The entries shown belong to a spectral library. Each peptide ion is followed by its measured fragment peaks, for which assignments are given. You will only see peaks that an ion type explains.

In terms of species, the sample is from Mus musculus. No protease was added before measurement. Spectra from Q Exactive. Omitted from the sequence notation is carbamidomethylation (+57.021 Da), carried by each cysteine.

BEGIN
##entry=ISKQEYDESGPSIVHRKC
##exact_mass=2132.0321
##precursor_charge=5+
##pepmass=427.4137
#MZ|relative abundance|label
102.055|0.201|imm. E
110.072|0.277|imm. H
136.075|0.309|imm. Y
173.128|0.234|a2
183.113|0.270|b2-H2O
201.123|0.161|b2
463.242|0.089|y3
600.301|0.382|y4
699.370|0.405|y5
812.450|0.163|y6
864.404|0.160|b7
899.485|0.540|y7
996.539|1.000|y8
1053.558|0.273|y9
1062.463|0.064|b9-H2O
1140.595|0.119|y10
END
Posterior probability: 99%

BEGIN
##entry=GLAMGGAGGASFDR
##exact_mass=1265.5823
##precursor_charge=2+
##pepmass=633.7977
#MZ|relative abundance|label
101.069|0.034|internal GA-CO
104.053|0.098|imm. M
120.081|0.099|imm. F
129.066|0.024|internal GA
143.118|0.217|a2
171.112|0.370|b2
175.090|0.066|internal AM-CO
175.119|0.206|y1
203.084|0.038|internal AM
242.149|0.493|b3
246.090|0.044|internal MGG
257.125|0.018|internal AGGA
260.105|0.017|internal AMG
290.145|0.021|y2
317.127|0.031|internal AMGG
437.209|0.018|y3
447.709|0.017|y10++
524.245|0.092|y4
540.260|0.028|b7-H2O
595.284|0.048|y5
652.302|0.124|y6
692.301|0.020|y7-NH3
709.324|0.437|y7
780.361|0.150|y8
837.382|0.306|y9
876.395|0.026|y10-H2O
877.373|0.021|y10-NH3
894.404|1.000|y10
1025.445|0.311|y11
1096.481|0.120|y12
END
Posterior probability: 99%

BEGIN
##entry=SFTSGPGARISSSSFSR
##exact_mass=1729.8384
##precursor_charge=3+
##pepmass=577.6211
#MZ|relative abundance|label
120.081|0.199|imm. F
158.092|0.017|y1-NH3
161.092|0.023|internal TS-CO
171.076|0.035|internal TS-H2O
175.119|0.051|y1
189.087|0.023|internal TS
207.113|0.691|a2
221.128|0.011|internal FT-CO
235.107|0.188|b2
245.124|0.023|y2-NH3
249.123|0.018|internal FT
318.145|0.027|b3-H2O
336.155|0.039|b3
405.176|0.016|b4-H2O
462.197|0.011|b5-H2O
496.251|0.013|y4
583.282|0.014|y5
645.832|0.011|y13-H2O++
670.313|0.018|y6
757.345|0.029|y7
870.431|0.024|y8
1009.503|0.015|y9-NH3
1026.531|0.017|y9
1097.569|0.020|y10
1154.589|0.064|y11
1234.622|0.076|y12-NH3
1251.642|0.482|y12
1291.636|0.072|y13-NH3
1308.662|0.457|y13
1377.687|0.051|y14-H2O
1395.694|0.566|y14
1478.733|0.173|y15-H2O
1496.737|1.000|y15
1625.811|0.065|y16-H2O
1643.811|0.014|y16
END
Posterior probability: 99%

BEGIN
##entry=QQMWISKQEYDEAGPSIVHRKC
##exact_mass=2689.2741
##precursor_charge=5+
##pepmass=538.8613
#MZ|relative abundance|label
101.071|0.106|a1
102.055|0.221|imm. E
104.053|0.102|imm. M
110.072|0.114|imm. H
136.075|0.377|imm. Y
159.091|0.130|imm. W
173.128|0.094|internal IS-CO
201.123|0.067|internal IS
239.114|0.056|b2-H2O
240.097|0.100|b2-NH3
245.076|0.081|internal DE
257.124|0.145|b2
371.138|0.089|b3-NH3
388.164|0.070|b3
463.244|0.087|y3
521.330|0.054|internal VHRK
556.232|0.055|b4-H2O
557.216|0.139|b4-NH3
574.244|0.082|b4
600.303|0.331|y4
669.314|0.082|b5-H2O
670.300|0.059|b5-NH3
684.840|0.085|y12++
699.371|0.389|y5
812.455|0.185|y6
899.487|0.325|y7
996.539|0.763|y8
1053.562|1.000|y9
1124.599|0.614|y10
1141.545|0.078|b9-H2O
1235.629|0.193|y11-H2O
1253.637|0.243|y11
1419.627|0.140|b11-H2O
END
Posterior probability: 99%

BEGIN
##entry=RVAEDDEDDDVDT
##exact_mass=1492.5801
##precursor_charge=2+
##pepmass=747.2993
#MZ|relative abundance|label
102.055|0.096|y1-H2O
120.066|0.120|y1
217.082|0.418|y2-H2O
235.092|0.199|y2
327.214|0.052|b3
346.089|0.072|internal DDD
456.254|0.077|b4
571.279|0.085|b5
686.310|0.174|b6
815.352|0.170|b7
930.382|0.159|b8
1160.434|1.000|b10
END
Posterior probability: 99%

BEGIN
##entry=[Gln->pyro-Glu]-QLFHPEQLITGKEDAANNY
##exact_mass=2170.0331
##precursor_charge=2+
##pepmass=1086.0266
#MZ|relative abundance|label
101.070|0.218|imm. Q
110.072|0.994|imm. H
120.081|0.493|imm. F
136.076|0.495|imm. Y
182.081|0.134|y1
199.108|0.115|internal PE-CO
215.139|0.124|internal IT
227.102|0.157|internal PE
481.256|0.737|a4
509.251|0.904|b4
735.340|0.245|b6
863.404|0.372|b7
938.465|0.190|b17++
948.498|0.158|a8
976.490|0.707|b8
981.422|0.117|y9
995.490|0.303|b18++
1082.482|0.198|y10
1089.572|1.000|b9
1172.602|0.237|b10-H2O
1190.613|0.212|b10
1247.632|0.135|b11
1375.716|0.128|b12
1619.792|0.491|b14
1662.817|0.452|y15
1857.901|0.217|b17-H2O
END
Posterior probability: 99%